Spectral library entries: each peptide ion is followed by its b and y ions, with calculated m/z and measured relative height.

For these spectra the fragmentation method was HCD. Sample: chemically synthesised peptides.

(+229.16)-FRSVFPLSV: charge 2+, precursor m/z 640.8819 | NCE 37
118.0863 ... 7.00 = y(1)
205.1183 ... 28.00 = y(2)
318.2024 ... 2.00 = y(3)
360.2237 ... 7.00 = b(4)²⁺
377.2386 ... 3.00 = b(1)
415.2551 ... 11.00 = y(4)
433.7579 ... 37.99 = b(5)²⁺
482.2843 ... 100.00 = b(6)²⁺
533.3397 ... 3.00 = b(2)
538.8264 ... 45.00 = b(7)²⁺
562.3235 ... 3.00 = y(5)
582.3423 ... 23.00 = b(8)²⁺
620.3718 ... 3.00 = b(3)
719.4402 ... 7.00 = b(4)
866.5086 ... 22.00 = b(5)
904.5251 ... 1.00 = y(8)
963.5613 ... 2.00 = b(6)
1076.6454 ... 6.00 = b(7)
1163.6775 ... 1.00 = b(8)

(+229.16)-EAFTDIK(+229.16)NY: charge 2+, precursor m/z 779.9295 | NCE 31
182.0812 ... 5.00 = y(1)
359.2128 ... 40.99 = b(1)
430.2499 ... 27.00 = b(2)
577.3184 ... 18.01 = b(3)
632.3711 ... 32.01 = b(7)²⁺
653.3820 ... 33.01 = y(3)
678.3660 ... 12.00 = b(4)
689.3926 ... 71.00 = b(8)²⁺
766.4661 ... 74.02 = y(4)
793.3929 ... 100.00 = b(5)
881.4930 ... 16.00 = y(5)
906.4770 ... 26.00 = b(6)
982.5406 ... 30.00 = y(6)
1129.6091 ... 25.00 = y(7)
1200.6462 ... 37.01 = y(8)

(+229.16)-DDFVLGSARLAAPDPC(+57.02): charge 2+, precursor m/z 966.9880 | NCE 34
179.0485 ... 7.00 = y(1)
276.1013 ... 46.00 = y(2)
345.1971 ... 15.00 = b(1)
391.1282 ... 3.00 = y(3)
460.2241 ... 41.99 = b(2)
488.1810 ... 6.00 = y(4)
559.2181 ... 2.00 = y(5)
595.8220 ... 7.00 = b(9)²⁺
607.2925 ... 13.00 = b(3)
652.3640 ... 2.00 = b(10)²⁺
687.8826 ... 6.00 = b(11)²⁺
706.3609 ... 13.00 = b(4)
723.4011 ... 8.00 = b(12)²⁺
771.9275 ... 2.00 = b(13)²⁺
819.4450 ... 7.00 = b(5)
829.4410 ... 100.00 = b(14)²⁺
876.4664 ... 2.00 = b(6)
963.4985 ... 2.00 = b(7)
1034.5356 ... 1.00 = b(8)
1114.5310 ... 3.00 = y(11)
1227.6150 ... 3.00 = y(12)
1326.6835 ... 1.00 = y(13)
1445.7950 ... 1.00 = b(12)
1473.7518 ... 3.00 = y(14)

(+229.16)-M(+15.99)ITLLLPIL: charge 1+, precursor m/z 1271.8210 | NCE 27
342.2387 ... 2.00 = y(3)
377.2056 ... 4.00 = b(1)
455.3228 ... 2.00 = y(4)
490.2897 ... 5.00 = b(2)
591.3373 ... 8.00 = b(3)
704.4214 ... 21.00 = b(4)
817.5055 ... 70.02 = b(5)
930.5895 ... 100.00 = b(6)
1027.6423 ... 7.00 = b(7)
1140.7263 ... 9.00 = b(8)

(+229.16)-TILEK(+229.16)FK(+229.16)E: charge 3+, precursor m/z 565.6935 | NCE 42
331.2179 ... 100.00 = b(1)
444.3019 ... 72.51 = b(2)
505.3183 ... 76.27 = y(2)
522.3469 ... 20.00 = b(5)²⁺
557.3860 ... 39.99 = b(3)
569.8472 ... 17.50 = y(5)²⁺
595.8811 ... 10.00 = b(6)²⁺
626.3893 ... 35.01 = y(6)²⁺
652.3867 ... 52.49 = y(3)
682.9313 ... 38.75 = y(7)²⁺
686.4286 ... 43.75 = b(4)
1009.6447 ... 6.25 = y(4)
1138.6873 ... 5.00 = y(5)
1251.7712 ... 7.50 = y(6)

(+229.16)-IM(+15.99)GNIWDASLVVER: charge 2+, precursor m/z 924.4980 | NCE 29
175.1190 ... 38.99 = y(1)
304.1616 ... 3.00 = y(2)
343.2543 ... 40.99 = b(1)
403.2299 ... 7.00 = y(3)
490.2897 ... 12.00 = b(2)
502.2984 ... 3.00 = y(4)
547.3112 ... 3.00 = b(3)
661.3541 ... 6.00 = b(4)
702.4145 ... 3.00 = y(6)
753.3745 ... 3.00 = y(13)²⁺
773.4516 ... 100.00 = y(7)
774.4381 ... 28.00 = b(5)
888.4785 ... 13.00 = y(8)
960.5175 ... 8.00 = b(6)
1074.5579 ... 21.00 = y(9)
1075.5444 ... 52.98 = b(7)
1146.5815 ... 6.00 = b(8)
1187.6418 ... 6.00 = y(10)
1233.6135 ... 3.00 = b(9)
1301.6848 ... 3.00 = y(11)
1346.6976 ... 7.00 = b(10)
1358.7063 ... 18.01 = y(12)
1445.7660 ... 7.00 = b(11)
1505.7417 ... 18.01 = y(13)
1673.8770 ... 12.00 = b(13)

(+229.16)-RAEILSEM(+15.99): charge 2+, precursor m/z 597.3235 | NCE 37
166.0532 ... 89.30 = y(1)
295.0958 ... 5.95 = y(2)
350.2212 ... 40.49 = b(4)²⁺
382.1279 ... 8.34 = y(3)
386.2713 ... 14.29 = b(1)
406.7632 ... 71.45 = b(5)²⁺
450.2792 ... 79.77 = b(6)²⁺
457.3084 ... 5.95 = b(2)
495.2119 ... 2.38 = y(4)
514.8005 ... 100.00 = b(7)²⁺
586.3510 ... 71.45 = b(3)
699.4351 ... 66.69 = b(4)
812.5192 ... 47.62 = b(5)
899.5512 ... 35.73 = b(6)
1028.5938 ... 26.19 = b(7)

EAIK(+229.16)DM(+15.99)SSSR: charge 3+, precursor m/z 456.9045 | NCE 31
175.1190 ... 37.13 = y(1)
201.0870 ... 20.00 = b(2)
262.1510 ... 8.57 = y(2)
349.1830 ... 25.71 = y(3)
349.6423 ... 2.86 = y(6)²⁺
393.7316 ... 14.28 = b(5)²⁺
436.2150 ... 100.00 = y(4)
528.2713 ... 97.12 = y(7)²⁺
583.2504 ... 34.28 = y(5)
584.8133 ... 31.42 = y(8)²⁺
620.3318 ... 14.28 = y(9)²⁺
671.4290 ... 8.57 = b(4)
698.2774 ... 48.56 = y(6)
786.4559 ... 8.57 = b(5)

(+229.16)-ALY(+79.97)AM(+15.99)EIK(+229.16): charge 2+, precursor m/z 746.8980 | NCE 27
301.2073 ... 87.01 = b(1)
376.2757 ... 100.00 = y(1)
414.2914 ... 37.99 = b(2)
489.3598 ... 42.99 = y(2)
596.7980 ... 4.00 = y(7)²⁺
618.4024 ... 14.00 = y(3)
657.3210 ... 16.00 = b(3)
728.3582 ... 8.00 = b(4)
836.4749 ... 8.00 = y(5)
875.3936 ... 4.00 = b(5)
1004.4362 ... 10.00 = b(6)
1079.5045 ... 6.00 = y(6)
1117.5203 ... 14.00 = b(7)
1192.5886 ... 14.00 = y(7)

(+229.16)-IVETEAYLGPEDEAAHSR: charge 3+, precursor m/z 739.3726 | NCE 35
175.1190 ... 8.00 = y(1)
200.1086 ... 1.00 = y(3)²⁺
262.1510 ... 9.00 = y(2)
343.2543 ... 16.00 = b(1)
393.1805 ... 2.00 = y(7)²⁺
399.2099 ... 9.00 = y(3)
442.3227 ... 15.00 = b(2)
457.7018 ... 1.00 = y(8)²⁺
470.2470 ... 10.00 = y(4)
506.2281 ... 16.00 = y(9)²⁺
534.7389 ... 8.00 = y(10)²⁺
541.2841 ... 20.00 = y(5)
571.3653 ... 22.00 = b(3)
591.2809 ... 1.00 = y(11)²⁺
670.3267 ... 24.00 = y(6)
672.4130 ... 18.99 = b(4)
785.3536 ... 24.00 = y(7)
801.4556 ... 66.99 = b(5)
872.4927 ... 100.00 = b(6)
914.3962 ... 16.00 = y(8)
1011.4490 ... 34.01 = y(9)
1035.5560 ... 36.01 = b(7)
1068.4705 ... 62.01 = y(10)
1148.6400 ... 5.00 = b(8)
1181.5546 ... 14.00 = y(11)
1205.6615 ... 4.00 = b(9)
1344.6179 ... 2.00 = y(12)

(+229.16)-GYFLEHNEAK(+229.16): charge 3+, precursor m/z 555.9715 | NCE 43
287.1917 ... 18.01 = b(1)
376.2757 ... 37.99 = y(1)
414.2323 ... 4.00 = y(5)²⁺
447.3128 ... 47.00 = y(2)
450.2550 ... 66.02 = b(2)
488.7581 ... 11.00 = b(6)²⁺
545.7796 ... 4.00 = b(7)²⁺
576.3555 ... 27.00 = y(3)
597.3234 ... 100.00 = b(3)
610.3009 ... 1.00 = b(8)²⁺
690.3984 ... 34.01 = y(4)
710.4075 ... 47.00 = b(4)
827.4573 ... 4.00 = y(5)
839.4501 ... 43.99 = b(5)
956.4999 ... 1.00 = y(6)